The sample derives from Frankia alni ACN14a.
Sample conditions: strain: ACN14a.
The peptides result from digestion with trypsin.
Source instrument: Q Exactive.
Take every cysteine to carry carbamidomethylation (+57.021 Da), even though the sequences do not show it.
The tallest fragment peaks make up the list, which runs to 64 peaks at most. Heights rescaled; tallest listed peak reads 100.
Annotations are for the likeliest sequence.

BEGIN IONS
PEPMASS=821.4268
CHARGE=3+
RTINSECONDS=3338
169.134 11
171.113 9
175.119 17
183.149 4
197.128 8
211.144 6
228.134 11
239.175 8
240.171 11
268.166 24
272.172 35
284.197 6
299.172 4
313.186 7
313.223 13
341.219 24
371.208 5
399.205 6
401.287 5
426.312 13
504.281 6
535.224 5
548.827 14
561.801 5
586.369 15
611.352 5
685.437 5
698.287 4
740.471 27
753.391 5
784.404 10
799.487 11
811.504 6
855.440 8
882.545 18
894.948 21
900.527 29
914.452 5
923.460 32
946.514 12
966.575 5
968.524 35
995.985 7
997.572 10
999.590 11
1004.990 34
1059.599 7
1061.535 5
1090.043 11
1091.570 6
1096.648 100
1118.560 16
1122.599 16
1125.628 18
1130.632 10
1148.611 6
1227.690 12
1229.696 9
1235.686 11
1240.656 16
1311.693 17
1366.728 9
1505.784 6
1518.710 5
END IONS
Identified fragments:
- y1, 175.119
- y3, 401.287
- y6, 740.471
- y7, 811.504
- y8, 882.545
- y9, 997.572
- y11, 1125.628
- y12, 1240.656
- y13, 1311.693
- y15, 1505.784
- y15^2, 753.391
- y18^2, 894.948
- y19^2, 923.460
- y20^2, 1004.990
- y21^2, 1061.535
- y22^2, 1090.043
- b2, 171.113
- b3, 284.197
- b4, 341.219
- y19-H2O^2, 914.452
- y20-H2O^2, 995.985
- a4, 313.223
- internal-GIG, 228.134
What it could be: {"LGIGIYGPADGHADGADAAPIELLR": "99%"}
Modifications: none
Chemical formula: C109H172N30O35
Theoretical neutral mass: 2461.2601 Da
Error: -0.6 ppm
Matched intensity: 38%
Order not shown by the fragments: L1-G2, P8-D10, G11-H12, G15-A16, P20-E22